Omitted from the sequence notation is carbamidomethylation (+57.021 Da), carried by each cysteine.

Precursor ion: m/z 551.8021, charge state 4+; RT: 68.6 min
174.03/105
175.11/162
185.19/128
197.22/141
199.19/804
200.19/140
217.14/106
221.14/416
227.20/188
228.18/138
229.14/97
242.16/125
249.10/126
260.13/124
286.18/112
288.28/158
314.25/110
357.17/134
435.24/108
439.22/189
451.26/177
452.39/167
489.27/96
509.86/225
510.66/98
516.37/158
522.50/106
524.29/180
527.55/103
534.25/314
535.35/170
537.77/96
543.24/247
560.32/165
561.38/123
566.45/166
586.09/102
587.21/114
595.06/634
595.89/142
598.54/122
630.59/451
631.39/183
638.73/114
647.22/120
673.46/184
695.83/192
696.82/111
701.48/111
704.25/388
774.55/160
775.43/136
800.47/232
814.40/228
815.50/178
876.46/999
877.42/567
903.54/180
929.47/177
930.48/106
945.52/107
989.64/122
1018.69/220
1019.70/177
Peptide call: VKNLTEEMAGLDETIAKLTK [very high]
Formula: C95H166N24O33S
Calculated monoisotopic mass: 2203.1770 Da
Intensity explained: 24%
Backbone bonds with an ion: 10 of 19
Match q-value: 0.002
Order not shown by the fragments: V1-E7, K17-K20
Marked peaks: a3 at 314.25 | y4 at 489.27 | y5 at 560.32 | y10++ at 566.45 | y11++ at 595.06 | y12++ at 630.59 | y6 at 673.46 | y13++ at 695.83 | y7 at 774.55 | b7 at 814.40 | y8 at 903.54 | b8 at 945.52 | y9 at 1018.69 | y9 iso1 at 1019.70

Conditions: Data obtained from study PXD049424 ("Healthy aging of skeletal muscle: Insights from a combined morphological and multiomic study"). Organism: Homo sapiens. Sample conditions: material: skeletal muscle biopsy; clinical group: healthy (no neuromuscular disorder); extract: whole tissue protein lysate, tryptic digest. For digestion, trypsin was used. The mass spectrometer used was Orbitrap Fusion Lumos, with HCD as the fragmentation method. MS2 resolution: low (0.5 m/z tolerance).